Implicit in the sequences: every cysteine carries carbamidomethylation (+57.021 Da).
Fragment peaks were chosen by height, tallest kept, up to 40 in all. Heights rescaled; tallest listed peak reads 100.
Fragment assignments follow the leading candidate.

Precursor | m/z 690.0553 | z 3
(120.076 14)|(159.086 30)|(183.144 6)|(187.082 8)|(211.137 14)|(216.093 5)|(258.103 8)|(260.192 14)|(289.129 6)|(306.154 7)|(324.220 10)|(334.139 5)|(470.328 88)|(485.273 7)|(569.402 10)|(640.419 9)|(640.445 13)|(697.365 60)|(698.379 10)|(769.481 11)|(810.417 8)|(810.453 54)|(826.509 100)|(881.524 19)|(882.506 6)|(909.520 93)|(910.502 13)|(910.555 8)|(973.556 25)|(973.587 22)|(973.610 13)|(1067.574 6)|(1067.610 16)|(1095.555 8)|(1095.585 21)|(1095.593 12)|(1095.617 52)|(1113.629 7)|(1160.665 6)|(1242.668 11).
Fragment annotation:
- 260.192: y2+ +LK
- 470.328: y4+ +PL
- 569.402: y5+ +V
- 640.445: y6+ +A
- 769.481: y7+ +E
- 826.509: y8+ +G
- 973.556: y9+ +F
- 485.273: b4+
- 697.365: b6+ +PD
- 810.453: b7+ +I
- 909.520: b8+ +V
- 1095.593: b9+ +W
- 1242.668: b10+ +F
- 881.524: a8+
- 334.139: internal-FGE
Candidate peptides:
1. SQLRPDIVWFGEAVPLLK 0.99
Mods: none | Molecular formula: C98H154N24O25 | Precursor error: -3.7 ppm | Bonds covered: 11 of 17 | Protein match: NAD-dependent protein deacylase (cobB, O25849) | Residues: 136-153 | Protein's organism: Helicobacter pylori | Neutral mass: 2067.144 Da

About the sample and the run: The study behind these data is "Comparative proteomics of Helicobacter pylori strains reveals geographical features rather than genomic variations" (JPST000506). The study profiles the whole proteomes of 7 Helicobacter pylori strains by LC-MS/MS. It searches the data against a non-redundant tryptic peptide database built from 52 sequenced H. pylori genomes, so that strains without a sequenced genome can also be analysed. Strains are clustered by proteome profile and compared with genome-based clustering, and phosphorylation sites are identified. Experimental condition: organism: Helicobacter pylori. Cleavage enzyme: trypsin.